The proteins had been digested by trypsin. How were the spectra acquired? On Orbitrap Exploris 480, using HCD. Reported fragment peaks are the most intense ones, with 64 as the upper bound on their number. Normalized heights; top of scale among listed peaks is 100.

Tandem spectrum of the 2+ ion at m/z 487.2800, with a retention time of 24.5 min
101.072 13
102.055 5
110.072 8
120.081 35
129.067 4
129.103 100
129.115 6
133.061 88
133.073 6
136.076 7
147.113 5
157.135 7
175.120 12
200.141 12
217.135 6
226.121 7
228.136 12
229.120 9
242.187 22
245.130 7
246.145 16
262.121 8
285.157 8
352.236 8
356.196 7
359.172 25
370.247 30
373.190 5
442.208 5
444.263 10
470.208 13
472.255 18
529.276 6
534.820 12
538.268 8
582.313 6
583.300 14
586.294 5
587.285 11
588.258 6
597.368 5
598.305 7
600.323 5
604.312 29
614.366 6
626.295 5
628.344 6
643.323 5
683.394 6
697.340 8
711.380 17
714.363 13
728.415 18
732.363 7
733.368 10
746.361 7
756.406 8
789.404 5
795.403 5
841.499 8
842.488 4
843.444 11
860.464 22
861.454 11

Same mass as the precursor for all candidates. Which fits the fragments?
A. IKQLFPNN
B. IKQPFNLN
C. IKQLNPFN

Answer B: IKQPFNLN.

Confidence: 99%
Fragment matches: 133.061 [y1]; 120.081 [F immonium]; 370.247 [b3]; 604.312 [y5]; 359.172 [internal-PFN]; 242.187 [b2]; 860.464 [y7]; 728.415 [b6]; 472.255 [internal-PFNL]; 711.380 [b6-NH3]; 246.145 [y2]; 101.072 [Q immonium]; 228.136 [y2-H2O]; 587.285 [y5-NH3]; 843.444 [y7-NH3]; 229.120 [y2-NH3]; 262.121 [internal-FN]; 841.499 [b7]; 352.236 [b3-H2O]; 245.130 [internal-PF]; 732.363 [y6]; 356.196 [b6-NH3++]; 226.121 [internal-QP]; 217.135 [internal-PF-CO]; 614.366 [b5]; 373.190 [internal-QPF]